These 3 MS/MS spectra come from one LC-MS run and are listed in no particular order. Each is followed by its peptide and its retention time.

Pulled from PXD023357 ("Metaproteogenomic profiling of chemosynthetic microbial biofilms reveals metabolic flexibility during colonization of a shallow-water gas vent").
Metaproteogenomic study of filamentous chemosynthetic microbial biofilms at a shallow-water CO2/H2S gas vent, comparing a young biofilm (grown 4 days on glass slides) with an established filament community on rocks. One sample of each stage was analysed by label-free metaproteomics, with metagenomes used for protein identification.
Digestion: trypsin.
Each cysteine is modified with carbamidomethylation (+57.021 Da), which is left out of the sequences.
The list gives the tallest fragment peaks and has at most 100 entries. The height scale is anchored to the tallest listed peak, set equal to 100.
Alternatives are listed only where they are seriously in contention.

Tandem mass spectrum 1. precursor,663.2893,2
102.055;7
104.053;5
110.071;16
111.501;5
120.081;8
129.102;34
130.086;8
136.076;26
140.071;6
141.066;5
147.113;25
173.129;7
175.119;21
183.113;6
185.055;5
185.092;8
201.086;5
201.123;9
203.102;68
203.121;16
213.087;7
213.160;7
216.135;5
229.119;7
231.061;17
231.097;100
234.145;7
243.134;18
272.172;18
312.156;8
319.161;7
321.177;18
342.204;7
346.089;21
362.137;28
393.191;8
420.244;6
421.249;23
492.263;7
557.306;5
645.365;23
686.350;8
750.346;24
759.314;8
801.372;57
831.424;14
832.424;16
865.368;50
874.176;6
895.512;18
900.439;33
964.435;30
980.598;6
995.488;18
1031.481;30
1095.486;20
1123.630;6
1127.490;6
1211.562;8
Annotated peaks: y_1 = 175.119, y_3 = 393.191, y_4 = 492.263, y_6 = 750.346, y_7 = 865.368, y_8 = 964.435, y_9 = 1095.486, b_2 = 231.097, b_3 = 362.137, y_5-CH4SO = 557.306, y_6-CH4SO = 686.350, y_7-CH4SO = 801.372, y_8-CH4SO = 900.439, y_9-CH4SO = 1031.481, b_2-H2O = 213.087, a_2 = 203.102, immonium E = 102.055, immonium M = 104.053
Call: TEMVDEEVAM[Oxidation]R
Est. probability: 99%
Not ruled out: none found
Recorded at 57.9 min

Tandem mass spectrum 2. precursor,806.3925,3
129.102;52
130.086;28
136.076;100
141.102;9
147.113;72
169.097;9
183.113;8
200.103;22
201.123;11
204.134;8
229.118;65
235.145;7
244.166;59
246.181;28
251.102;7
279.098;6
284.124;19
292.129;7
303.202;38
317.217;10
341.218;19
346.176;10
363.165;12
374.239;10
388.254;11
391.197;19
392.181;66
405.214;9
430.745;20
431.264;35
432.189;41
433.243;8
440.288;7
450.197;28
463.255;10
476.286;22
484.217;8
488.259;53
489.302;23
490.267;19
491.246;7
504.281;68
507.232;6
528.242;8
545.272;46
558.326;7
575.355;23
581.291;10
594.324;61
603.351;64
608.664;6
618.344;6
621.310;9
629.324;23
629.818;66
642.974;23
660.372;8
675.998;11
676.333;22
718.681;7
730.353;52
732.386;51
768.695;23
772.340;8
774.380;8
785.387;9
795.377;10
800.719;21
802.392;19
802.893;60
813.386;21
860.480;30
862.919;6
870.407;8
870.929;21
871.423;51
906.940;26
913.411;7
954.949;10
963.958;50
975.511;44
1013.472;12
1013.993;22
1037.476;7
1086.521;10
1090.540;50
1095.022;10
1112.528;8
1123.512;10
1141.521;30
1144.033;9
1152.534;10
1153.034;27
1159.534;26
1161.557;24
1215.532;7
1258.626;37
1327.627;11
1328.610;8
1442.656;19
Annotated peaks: y_1 = 147.113, y_2 = 246.181, y_3 = 317.217, y_4 = 388.254, y_5 = 489.302, y_6 = 618.344, y_7 = 732.386, y_8 = 860.480, y_8 2+ = 430.745, y_9 = 975.511, y_9 2+ = 488.259, y_10 = 1090.540, y_11 2+ = 581.291, y_12 = 1258.626, y_12 2+ = 629.818, y_15 2+ = 774.380, y_16 2+ = 802.893, y_17 2+ = 871.423, y_18 2+ = 906.940, y_19 2+ = 963.958, y_20 3+ = 675.998, y_21 2+ = 1095.022, y_21 3+ = 730.353, y_22 2+ = 1152.534, y_22 3+ = 768.695, b_2 = 229.118, b_3 = 392.181, b_4 = 491.246, b_6 = 676.333, b_7 = 813.386, b_8 = 870.407, b_11 = 1159.534, b_13 = 1327.627, b_14 = 1442.656, y_1-H2O = 129.102, y_1-NH3 = 130.086, y_12-NH3 2+ = 621.310, y_17-NH3 2+ = 862.919, y_19-H2O 2+ = 954.949, y_21-NH3 2+ = 1086.521, y_22-NH3 2+ = 1144.033, b_7-H2O = 795.377, b_11-H2O = 1141.521, a_2 = 201.123, a_4 = 463.255, prec-NH3 3+ = 800.719, internal PA-CO = 141.102, internal PA = 169.097, internal DY-CO = 251.102, internal DY = 279.098, internal PAN[Deamidated] = 284.124, immonium Y = 136.076, y_22 2+ isotope = 1153.034
Call: IDYVNAHGTSTPAN[Deamidated]DKNETAAVK
Est. probability: 99%
Not ruled out: none found
Recorded at 54.5 min

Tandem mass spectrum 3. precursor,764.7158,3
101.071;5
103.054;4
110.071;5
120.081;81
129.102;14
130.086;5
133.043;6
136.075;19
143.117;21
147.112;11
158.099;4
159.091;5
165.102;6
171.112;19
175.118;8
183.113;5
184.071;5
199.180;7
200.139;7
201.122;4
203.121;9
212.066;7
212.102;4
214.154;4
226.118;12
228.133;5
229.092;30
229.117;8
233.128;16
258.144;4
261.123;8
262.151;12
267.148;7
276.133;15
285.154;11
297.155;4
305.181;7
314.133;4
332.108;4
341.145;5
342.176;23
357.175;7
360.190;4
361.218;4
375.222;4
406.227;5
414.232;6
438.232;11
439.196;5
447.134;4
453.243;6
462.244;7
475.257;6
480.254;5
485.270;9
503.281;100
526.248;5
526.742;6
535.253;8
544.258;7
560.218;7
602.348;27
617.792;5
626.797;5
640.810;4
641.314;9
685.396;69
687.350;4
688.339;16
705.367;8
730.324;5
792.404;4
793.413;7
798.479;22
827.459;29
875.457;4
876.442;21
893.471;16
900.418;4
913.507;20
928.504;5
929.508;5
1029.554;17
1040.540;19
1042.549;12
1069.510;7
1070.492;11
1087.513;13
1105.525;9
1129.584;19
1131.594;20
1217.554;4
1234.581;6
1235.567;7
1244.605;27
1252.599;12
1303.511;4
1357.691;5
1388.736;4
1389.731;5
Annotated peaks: y_1 = 147.112, y_3 = 305.181, y_4 = 406.227, y_5 = 503.281, y_6 = 602.348, y_8 = 893.471, y_9 = 1040.540, y_12 2+ = 688.339, b_4 = 480.254, b_6 = 705.367, b_10 = 1105.525, b_11 = 1252.599, b_11 2+ = 626.797, y_1-H2O = 129.102, y_1-NH3 = 130.086, y_5-H2O = 485.270, y_8-H2O = 875.457, y_8-NH3 = 876.442, y_8-H2O 2+ = 438.232, y_12-H2O = 1357.691, b_4-H2O = 462.244, b_6-H2O = 687.350, b_8-NH3 = 900.418, b_10-H2O = 1087.513, b_10-H2O 2+ = 544.258, b_11-H2O = 1234.581, b_11-NH3 = 1235.567, b_11-H2O 2+ = 617.792, a_1 = 101.071, a_2 = 214.154, internal PQ = 226.118, internal FQ = 276.133, internal PDT = 314.133, internal QPD = 341.145, internal PTGT = 357.175, internal YVP = 360.190, internal FQY = 439.196, immonium H = 110.071, immonium F = 120.081, immonium Y = 136.075
Call: QLTHPQPDTSFFQYVPTGTK
Est. probability: 99%
Not ruled out: none found
Recorded at 127.2 min